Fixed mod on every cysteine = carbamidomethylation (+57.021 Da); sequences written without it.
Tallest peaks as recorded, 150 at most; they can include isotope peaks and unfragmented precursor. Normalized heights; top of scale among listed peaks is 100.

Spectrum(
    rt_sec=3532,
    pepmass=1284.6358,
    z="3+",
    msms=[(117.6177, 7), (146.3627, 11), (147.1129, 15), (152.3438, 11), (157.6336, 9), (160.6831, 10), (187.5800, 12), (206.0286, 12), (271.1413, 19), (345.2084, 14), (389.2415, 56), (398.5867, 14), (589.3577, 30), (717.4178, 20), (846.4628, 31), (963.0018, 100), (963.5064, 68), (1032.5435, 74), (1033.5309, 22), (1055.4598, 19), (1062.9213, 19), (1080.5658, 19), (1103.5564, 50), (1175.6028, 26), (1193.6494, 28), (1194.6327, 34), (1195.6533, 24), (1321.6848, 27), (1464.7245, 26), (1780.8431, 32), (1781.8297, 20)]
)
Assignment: AQAISVLHEMIQQTFNLFSTEDSSAAWEQSLLEK - 0.90
Elemental formula: C170H263N43O57S
Calculated mass: 3850.8724 Da
Mass error: +3.4 ppm
Intensity explained: 69%
Observed mass: 3850.886 Da
Residues the ladder does not order: A1-A3, I4-M10, Q13-L17, S19-A25, S30-L31, L32-E33
Labelled peaks:
* 147.1129 = y1+
* 271.1413 = b3+
* 389.2415 = y3+
* 589.3577 = y5+
* 717.4178 = y6+
* 846.4628 = y7+
* 963.0018 = b17++
* 963.5064 = b17++ 13C
* 1032.5435 = y8+
* 1080.5658 = b10+
* 1103.5564 = y9+
* 1175.6028 = b11-H2O+
* 1193.6494 = b11+
* 1321.6848 = b12+
* 1780.8431 = y16+

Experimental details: Species of origin: Homo sapiens. The protease here was trypsin. Spectra were acquired by HCD fragmentation.